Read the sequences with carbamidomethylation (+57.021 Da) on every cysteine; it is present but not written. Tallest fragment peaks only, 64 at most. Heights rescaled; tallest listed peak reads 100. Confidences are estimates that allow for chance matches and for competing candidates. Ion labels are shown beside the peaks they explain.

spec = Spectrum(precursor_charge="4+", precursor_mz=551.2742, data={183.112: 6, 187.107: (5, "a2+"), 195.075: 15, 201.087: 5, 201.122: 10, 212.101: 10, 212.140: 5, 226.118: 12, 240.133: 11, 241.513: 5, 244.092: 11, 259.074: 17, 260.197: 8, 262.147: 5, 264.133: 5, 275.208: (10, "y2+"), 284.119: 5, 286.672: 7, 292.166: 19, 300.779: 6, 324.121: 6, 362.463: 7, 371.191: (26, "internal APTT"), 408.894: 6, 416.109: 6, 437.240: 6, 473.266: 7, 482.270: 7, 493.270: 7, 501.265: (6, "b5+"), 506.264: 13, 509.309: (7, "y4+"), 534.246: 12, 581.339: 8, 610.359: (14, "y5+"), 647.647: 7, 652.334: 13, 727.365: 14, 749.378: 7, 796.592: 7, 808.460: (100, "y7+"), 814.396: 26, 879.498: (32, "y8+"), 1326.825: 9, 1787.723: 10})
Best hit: VDKSAVGFNEM(+15.99)EAPTTAYKK - 90%
Mods: oxidation on M11; Elemental formula: C96H152N24O33S; Monoisotopic mass: 2201.0674 Da; Precursor mass error: +0.1 ppm; Bond coverage: 6 of 19; Protein's organism: Homo sapiens

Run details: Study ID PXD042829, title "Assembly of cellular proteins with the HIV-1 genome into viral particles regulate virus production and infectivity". The sample was obtained from Homo sapiens. Recorded for this sample: strain: SupT1; material: Flag immunoprecipitate from cell lysate. Enzyme: trypsin. MS/MS acquired on Q Exactive. Processing: isotope clusters collapsed and converted to charge 1; other peaks left as measured.